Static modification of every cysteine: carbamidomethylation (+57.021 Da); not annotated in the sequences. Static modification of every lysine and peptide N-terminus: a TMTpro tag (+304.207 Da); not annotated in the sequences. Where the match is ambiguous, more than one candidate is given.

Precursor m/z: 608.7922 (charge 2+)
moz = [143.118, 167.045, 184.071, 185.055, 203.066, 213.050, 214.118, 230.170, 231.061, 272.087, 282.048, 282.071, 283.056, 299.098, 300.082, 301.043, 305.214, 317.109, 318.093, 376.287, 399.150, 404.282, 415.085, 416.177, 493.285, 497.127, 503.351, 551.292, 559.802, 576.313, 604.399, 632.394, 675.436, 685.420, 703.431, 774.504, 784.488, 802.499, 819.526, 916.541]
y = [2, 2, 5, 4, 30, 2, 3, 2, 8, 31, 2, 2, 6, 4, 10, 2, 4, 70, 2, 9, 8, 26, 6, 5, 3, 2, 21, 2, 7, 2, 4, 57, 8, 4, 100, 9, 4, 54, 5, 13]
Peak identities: {"y2 +S[+79.9663]D": 301.043, "y3 +N": 415.085, "b1 +V": 404.282, "b2 +V": 503.351, "b3 +E": 632.394, "b4 +A": 703.431, "b5 +V": 802.499, "b6 +N": 916.541, "y2-98": 203.066, "y3-98": 317.109, "y4-98": 416.177, "y4-17": 497.127, "b4-18": 685.420, "b5-18": 784.488, "a1": 376.287, "a3": 604.399, "a4": 675.436, "a5": 774.504, "prec-98(2+)": 559.802, "internal-VN": 214.118, "internal-NS[+79.9663]": 282.048, "intact tag": 305.214}
Suggested sequence: VVEAVNS[+79.9663]D [near certain, 99%]
Calculated monoisotopic mass: 1215.5709 Da
Precursor mass error: -0.9 ppm
Matched intensity: 81%
Backbone bonds with an ion: 6 of 7
Precursor neutral mass: 1215.570 Da
Residues the ladder does not order: S7-D8

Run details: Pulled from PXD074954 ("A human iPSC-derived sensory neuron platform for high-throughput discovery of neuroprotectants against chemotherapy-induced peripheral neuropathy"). Sample source (organism): Homo sapiens. Experimental condition: run type: fraction series; extract: Fe-NTA phosphopeptide enrichment; fraction: 19. The peptides come from proteins digested with trypsin. Acquisition: HCD on Orbitrap Ascend.